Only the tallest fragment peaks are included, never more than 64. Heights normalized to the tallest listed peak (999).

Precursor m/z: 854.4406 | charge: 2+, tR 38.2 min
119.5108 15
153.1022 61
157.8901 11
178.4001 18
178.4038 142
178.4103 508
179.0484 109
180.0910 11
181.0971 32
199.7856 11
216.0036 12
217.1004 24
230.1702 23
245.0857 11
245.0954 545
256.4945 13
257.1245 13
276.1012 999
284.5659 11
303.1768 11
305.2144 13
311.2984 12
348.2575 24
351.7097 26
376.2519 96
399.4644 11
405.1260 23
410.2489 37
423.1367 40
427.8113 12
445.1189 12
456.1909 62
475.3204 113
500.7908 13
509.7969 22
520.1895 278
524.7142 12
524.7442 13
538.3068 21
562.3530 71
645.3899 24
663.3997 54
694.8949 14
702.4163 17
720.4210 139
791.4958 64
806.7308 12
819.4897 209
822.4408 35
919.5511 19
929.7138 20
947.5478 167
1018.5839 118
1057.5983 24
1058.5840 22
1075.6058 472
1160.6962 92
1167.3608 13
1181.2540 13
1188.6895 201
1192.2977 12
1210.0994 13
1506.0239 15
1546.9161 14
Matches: {"(+304.21)-AVSTGVQAGIPM(+15.99)PC(+57.02)": 0.99}
Modifications: a TMTpro tag on the N-terminus, oxidation on M12 and carbamidomethylation on C14; Theoretical neutral mass: 1706.8656 Da; Intensity explained: 77%; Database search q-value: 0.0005; From protein: 6-phosphogluconate dehydrogenase, decarboxylating (PGD, P52209); Species: Homo sapiens; Residues the ladder does not order: none
Labelled peaks:
119.5108 15 n/a
153.1022 61 n/a
157.8901 11 n/a
178.4001 18 n/a
178.4038 142 n/a
178.4103 508 n/a
179.0484 109 y1
180.0910 11 n/a
181.0971 32 n/a
199.7856 11 n/a
216.0036 12 n/a
217.1004 24 internal PM(+15.99)-CO
230.1702 23 n/a
245.0857 11 n/a
245.0954 545 internal PM(+15.99)
256.4945 13 n/a
257.1245 13 internal QAG
276.1012 999 y2
284.5659 11 n/a
303.1768 11 n/a
305.2144 13 intact tag
311.2984 12 n/a
348.2575 24 a1
351.7097 26 n/a
376.2519 96 b1
399.4644 11 n/a
405.1260 23 y3-H2O
410.2489 37 n/a
423.1367 40 y3
427.8113 12 n/a
445.1189 12 n/a
456.1909 62 y4-CH4SO
475.3204 113 b2
500.7908 13 n/a
509.7969 22 n/a
520.1895 278 y4
524.7142 12 n/a
524.7442 13 n/a
538.3068 21 n/a
562.3530 71 b3
645.3899 24 b4-H2O
663.3997 54 b4
694.8949 14 n/a
702.4163 17 b5-H2O
720.4210 139 b5
791.4958 64 a6
806.7308 12 n/a
819.4897 209 b6
822.4408 35 p-CH4SO(2+)
919.5511 19 a7
929.7138 20 n/a
947.5478 167 b7
1018.5839 118 b8
1057.5983 24 b9-H2O
1058.5840 22 b9-NH3
1075.6058 472 b9
1160.6962 92 a10
1167.3608 13 n/a
1181.2540 13 n/a
1188.6895 201 b10
1192.2977 12 n/a
1210.0994 13 n/a
1506.0239 15 n/a
1546.9161 14 n/a

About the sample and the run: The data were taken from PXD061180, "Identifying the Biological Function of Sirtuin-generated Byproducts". Sample from Homo sapiens. Experimental condition: strain: HCT116; material: cell lysate; extract: soluble fraction after 48-58 °C heat gradient; multiplexed treatments: water control, O-acetyl-ADP-ribose, ADP-ribose, nicotinamide, NAD, AMP (1 mM each). The digest was prepared with trypsin. MS instrument: Orbitrap Fusion Lumos | fragmentation: HCD.